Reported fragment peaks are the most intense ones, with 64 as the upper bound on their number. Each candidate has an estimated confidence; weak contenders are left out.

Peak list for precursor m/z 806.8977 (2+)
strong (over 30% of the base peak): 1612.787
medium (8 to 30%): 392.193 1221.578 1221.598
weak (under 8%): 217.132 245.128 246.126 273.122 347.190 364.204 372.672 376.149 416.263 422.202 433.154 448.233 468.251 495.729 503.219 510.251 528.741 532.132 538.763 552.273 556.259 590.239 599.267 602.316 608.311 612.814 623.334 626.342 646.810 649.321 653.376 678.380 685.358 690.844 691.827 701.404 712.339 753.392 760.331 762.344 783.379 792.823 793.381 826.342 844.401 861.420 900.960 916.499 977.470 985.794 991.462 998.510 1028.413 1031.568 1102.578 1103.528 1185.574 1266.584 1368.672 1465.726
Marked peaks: {"b2+": 245.128, "a3+": 364.204, "b3+": 392.193, "b6+": 783.379, "y10+": 1221.598, "y11+": 1368.672, "precursor+": 1612.787}
Putative peptide: MLFDYLADKHGFR
Confidence: highly likely, 85%
Alternative assignments: none of these (less likely, 15%)
Formula: C75H109N19O19S | Theoretical neutral mass: 1611.7868 Da | Precursor error: -3.7 ppm | Share of listed intensity explained: 47% | Backbone bonds with an ion: 3 of 12 | From protein: Eukaryotic translation initiation factor 3 subunit E (Eif3e, P60229) | Taxon: Mus musculus | Measured neutral mass: 1611.781 Da | Order taken from the database: M1-L2, D4-L6, A7-R13

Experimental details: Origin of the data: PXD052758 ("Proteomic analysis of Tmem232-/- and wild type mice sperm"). Species: Mus musculus. Sperm lysed in 8 M urea with protease inhibitors, sonicated, BCA-quantified, trypsin-digested, TMT-labelled; UPLC coupled to timsTOF Pro; MaxQuant search against UniProt mouse. Sample conditions: material: sperm from caudal epididymis; time: 8 weeks old; multiplexed genotypes: Tmem232 knockout and wild type. Digest: trypsin. Spectra from timsTOF Pro. Multiply charged fragments may be listed at their singly charged m/z, since the data were charge-deconvoluted.